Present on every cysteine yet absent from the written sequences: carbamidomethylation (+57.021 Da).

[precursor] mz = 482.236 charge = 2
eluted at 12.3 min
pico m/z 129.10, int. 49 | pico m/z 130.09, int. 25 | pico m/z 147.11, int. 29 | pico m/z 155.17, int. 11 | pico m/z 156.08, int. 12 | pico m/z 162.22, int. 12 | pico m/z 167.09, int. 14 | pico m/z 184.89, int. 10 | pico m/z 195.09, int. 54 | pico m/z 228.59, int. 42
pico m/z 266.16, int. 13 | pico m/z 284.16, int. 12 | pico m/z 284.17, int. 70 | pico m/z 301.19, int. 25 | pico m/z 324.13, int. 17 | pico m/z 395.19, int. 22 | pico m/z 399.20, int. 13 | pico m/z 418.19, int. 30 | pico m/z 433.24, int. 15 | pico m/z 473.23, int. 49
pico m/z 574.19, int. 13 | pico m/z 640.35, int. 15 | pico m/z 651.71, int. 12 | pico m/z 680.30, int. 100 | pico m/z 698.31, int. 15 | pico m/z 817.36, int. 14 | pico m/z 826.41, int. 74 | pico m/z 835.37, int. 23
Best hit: HGELQDHK
ID confidence: 0.99
Modifications: none; Matched intensity: 68%; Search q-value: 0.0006; Protein: Centrosome-associated protein CEP250 (CEP250, Q9BV73); Position in protein: 1858-1865; Species: Homo sapiens
Fragment annotation:
147.11	y1+ +K
284.17	y2+ +H
399.20	y3+ +D
640.35	y5+ +LQ
826.41	y7+ +GE
195.09	b2+ +HG
324.13	b3+ +E
680.30	b6+ +LQD
817.36	b7+ +H
129.10	y1-H2O+
130.09	y1-NH3+
266.16	y2-H2O+
167.09	a2+
473.23	prec-H2O++

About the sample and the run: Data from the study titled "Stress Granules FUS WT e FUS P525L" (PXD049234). Sample from Homo sapiens. Experimental condition: material: stress granule immunoprecipitate; genotype: FUS wild type; treatment: anti-GFP pull-down (GFP-G3BP1); stress: sodium arsenite 0.5 mM. Enzymatic digestion was performed using trypsin. For these measurements the instrument was Orbitrap Exploris 480 and fragmentation was done by HCD.